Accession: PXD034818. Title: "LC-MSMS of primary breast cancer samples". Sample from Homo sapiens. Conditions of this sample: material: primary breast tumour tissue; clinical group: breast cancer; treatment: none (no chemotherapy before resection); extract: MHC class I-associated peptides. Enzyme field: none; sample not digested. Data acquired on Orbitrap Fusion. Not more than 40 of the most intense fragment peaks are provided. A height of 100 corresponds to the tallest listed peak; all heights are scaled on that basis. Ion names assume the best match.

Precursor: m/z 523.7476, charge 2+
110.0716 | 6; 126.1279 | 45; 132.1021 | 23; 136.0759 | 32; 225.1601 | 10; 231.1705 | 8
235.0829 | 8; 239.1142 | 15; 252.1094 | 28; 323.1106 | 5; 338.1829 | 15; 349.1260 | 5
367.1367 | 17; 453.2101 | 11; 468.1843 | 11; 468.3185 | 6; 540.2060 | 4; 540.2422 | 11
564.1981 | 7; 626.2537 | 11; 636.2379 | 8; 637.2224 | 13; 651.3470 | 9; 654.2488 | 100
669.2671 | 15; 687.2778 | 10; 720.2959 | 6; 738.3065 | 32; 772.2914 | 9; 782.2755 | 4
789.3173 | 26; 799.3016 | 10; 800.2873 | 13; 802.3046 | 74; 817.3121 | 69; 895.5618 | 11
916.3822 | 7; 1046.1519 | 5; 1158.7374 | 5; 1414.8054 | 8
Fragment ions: 132.1021: y1, 239.1142: b2, 338.1829: b3, 453.2101: b4, 540.2422: b5, 687.2778: b6, 802.3046: b7, 669.2671: b6-H2O, 738.3065: b7-CH4SO, 110.0716: imm. H
Possible peptides:
1. THVDSM[+15.9949]DLI (99%)
Modified residues: oxidation on M6 | Theoretical neutral mass: 1045.4750 Da | Error: +5.4 ppm | Matched intensity: 30% | Bonds covered: 7 of 8 | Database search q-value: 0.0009 | From protein: Interferon-induced protein 44 (IFI44, Q8TCB0) | Protein's organism: Homo sapiens | Order taken from the database: T1-H2
Probable second peptide in the scan: NHDTGEYVL (2+), giving 231.1705: y2, 252.1094: b2, 367.1367: b3, 468.1843: b4, 654.2488: b6, 817.3121: b7, 916.3822: b8